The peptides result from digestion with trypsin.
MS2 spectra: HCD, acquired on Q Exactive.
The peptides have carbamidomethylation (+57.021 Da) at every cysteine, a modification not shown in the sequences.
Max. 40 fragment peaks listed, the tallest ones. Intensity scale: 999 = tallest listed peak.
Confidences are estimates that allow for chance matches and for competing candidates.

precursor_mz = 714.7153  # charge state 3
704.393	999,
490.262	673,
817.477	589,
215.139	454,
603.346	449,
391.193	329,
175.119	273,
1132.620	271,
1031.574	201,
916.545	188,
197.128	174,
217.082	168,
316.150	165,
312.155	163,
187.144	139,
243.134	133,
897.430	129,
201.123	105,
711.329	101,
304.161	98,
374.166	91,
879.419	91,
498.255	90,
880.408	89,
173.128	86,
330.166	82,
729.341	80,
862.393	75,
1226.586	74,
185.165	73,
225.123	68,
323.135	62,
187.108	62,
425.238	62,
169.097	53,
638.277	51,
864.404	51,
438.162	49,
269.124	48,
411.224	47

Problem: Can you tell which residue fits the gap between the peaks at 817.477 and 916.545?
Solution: A gap of 99.068 fits valine (V), residue mass 99.068.

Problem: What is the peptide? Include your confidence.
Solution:
  EISLDNGPAITDVITLVSER	confident, 99%

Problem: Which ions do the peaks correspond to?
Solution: 704.39 y6, 490.26 y4, 817.48 y7, 215.14 a2, 603.35 y5, 391.19 y3, 175.12 y1, 1132.62 y10, 1031.57 y9, 916.55 y8, 217.08 internal TD, 316.15 internal SLD, 312.16 b3-H2O, 243.13 b2, 897.43 b9, 201.12 internal IS, 711.33 b7-H2O, 304.16 y2, 374.17 y3-NH3, 879.42 b9-H2O, 498.26 internal PAITD, 880.41 b9-NH3, 173.13 internal IS-CO, 330.17 b3, 729.34 b7, 1226.59 b12, 225.12 b2-H2O, 187.11 internal VS, 425.24 b4-H2O, 169.10 internal PA, 269.12 internal NGP

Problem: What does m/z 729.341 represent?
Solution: The ion observed at m/z 729.341 is b7. It represents the first 7 residues (EISLDNG), charge 1+.

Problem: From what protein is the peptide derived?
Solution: Glutamate--tRNA ligase (gltX, B6EJQ3), residues 334 to 353.

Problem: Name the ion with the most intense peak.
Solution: Identity of m/z 704.393: y6 - the last 6 residues (TLVSER), charge 1+.

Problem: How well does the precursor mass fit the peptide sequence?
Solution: The computed m/z is 714.7145; the error is therefore +1.2 ppm.